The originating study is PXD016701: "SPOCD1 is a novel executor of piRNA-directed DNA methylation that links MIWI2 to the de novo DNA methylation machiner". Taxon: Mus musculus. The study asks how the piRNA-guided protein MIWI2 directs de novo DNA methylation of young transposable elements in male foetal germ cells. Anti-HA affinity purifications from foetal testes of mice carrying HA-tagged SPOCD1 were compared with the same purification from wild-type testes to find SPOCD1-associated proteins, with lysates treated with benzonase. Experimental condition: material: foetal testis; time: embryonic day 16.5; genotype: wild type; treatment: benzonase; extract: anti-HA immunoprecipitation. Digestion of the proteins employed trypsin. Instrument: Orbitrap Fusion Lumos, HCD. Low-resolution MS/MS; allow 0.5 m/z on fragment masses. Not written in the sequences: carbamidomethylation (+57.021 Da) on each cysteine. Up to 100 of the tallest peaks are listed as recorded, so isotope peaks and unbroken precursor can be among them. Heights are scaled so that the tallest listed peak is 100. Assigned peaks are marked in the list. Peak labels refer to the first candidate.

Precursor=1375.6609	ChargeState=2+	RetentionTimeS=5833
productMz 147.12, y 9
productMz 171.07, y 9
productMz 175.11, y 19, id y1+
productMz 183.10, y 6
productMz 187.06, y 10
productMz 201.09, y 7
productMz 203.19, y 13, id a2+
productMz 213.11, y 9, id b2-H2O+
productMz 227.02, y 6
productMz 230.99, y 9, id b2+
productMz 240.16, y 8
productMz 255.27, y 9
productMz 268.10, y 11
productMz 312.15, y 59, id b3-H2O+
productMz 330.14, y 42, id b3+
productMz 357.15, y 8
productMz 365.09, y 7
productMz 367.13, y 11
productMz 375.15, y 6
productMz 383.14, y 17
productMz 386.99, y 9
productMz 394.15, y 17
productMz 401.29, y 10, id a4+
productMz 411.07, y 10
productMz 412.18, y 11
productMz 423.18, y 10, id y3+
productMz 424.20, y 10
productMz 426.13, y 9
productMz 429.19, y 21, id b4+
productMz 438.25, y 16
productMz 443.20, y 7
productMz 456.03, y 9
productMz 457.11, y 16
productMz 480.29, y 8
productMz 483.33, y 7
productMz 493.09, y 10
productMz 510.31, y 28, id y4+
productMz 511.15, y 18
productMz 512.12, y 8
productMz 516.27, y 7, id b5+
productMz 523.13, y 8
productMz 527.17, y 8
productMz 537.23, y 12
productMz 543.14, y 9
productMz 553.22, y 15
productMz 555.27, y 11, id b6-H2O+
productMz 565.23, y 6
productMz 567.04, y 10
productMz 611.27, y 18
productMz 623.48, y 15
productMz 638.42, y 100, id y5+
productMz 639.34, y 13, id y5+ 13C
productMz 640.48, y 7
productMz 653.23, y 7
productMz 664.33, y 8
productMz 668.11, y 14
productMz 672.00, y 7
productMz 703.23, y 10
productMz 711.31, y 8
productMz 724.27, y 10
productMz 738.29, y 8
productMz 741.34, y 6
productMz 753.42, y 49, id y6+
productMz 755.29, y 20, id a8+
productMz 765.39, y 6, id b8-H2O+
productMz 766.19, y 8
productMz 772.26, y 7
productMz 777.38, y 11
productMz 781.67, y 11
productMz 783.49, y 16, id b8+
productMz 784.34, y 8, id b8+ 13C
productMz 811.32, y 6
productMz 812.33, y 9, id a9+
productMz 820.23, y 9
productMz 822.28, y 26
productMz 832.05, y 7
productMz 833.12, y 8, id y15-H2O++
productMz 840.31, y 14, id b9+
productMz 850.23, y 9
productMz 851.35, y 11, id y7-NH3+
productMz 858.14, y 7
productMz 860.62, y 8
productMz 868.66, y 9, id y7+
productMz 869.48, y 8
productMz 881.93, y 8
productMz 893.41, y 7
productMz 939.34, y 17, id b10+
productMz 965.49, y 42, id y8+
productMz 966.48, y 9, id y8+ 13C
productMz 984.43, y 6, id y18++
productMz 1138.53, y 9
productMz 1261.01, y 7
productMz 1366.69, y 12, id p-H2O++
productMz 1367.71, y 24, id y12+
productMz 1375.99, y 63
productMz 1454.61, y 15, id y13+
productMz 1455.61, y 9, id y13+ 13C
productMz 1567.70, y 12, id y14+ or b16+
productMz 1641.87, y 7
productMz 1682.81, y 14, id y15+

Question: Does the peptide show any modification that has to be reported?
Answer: None to report.

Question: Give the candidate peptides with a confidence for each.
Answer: ETVVSGPLGVEDISPSMSPDDKSFTR
Confidence in the match: 0.99